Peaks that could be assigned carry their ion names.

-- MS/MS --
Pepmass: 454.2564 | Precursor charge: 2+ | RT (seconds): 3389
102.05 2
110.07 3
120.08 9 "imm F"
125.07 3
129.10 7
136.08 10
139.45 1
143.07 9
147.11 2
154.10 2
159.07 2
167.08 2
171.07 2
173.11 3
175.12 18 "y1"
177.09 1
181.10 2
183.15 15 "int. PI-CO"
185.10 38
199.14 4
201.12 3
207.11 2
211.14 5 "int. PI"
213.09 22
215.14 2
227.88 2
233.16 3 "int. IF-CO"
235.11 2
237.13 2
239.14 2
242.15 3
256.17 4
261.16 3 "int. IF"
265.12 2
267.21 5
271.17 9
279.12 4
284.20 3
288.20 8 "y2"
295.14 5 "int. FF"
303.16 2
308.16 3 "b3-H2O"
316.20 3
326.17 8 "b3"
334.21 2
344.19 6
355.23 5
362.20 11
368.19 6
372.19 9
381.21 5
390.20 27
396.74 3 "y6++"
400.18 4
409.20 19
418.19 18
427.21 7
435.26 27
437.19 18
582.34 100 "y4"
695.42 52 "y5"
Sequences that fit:
- DPIFFLR, probability 0.95
Modifications: none
Molecular formula: C45H66N10O10
Calculated monoisotopic mass: 906.4963 Da
Bond coverage: 5 of 6
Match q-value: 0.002

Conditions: The protease here was trypsin.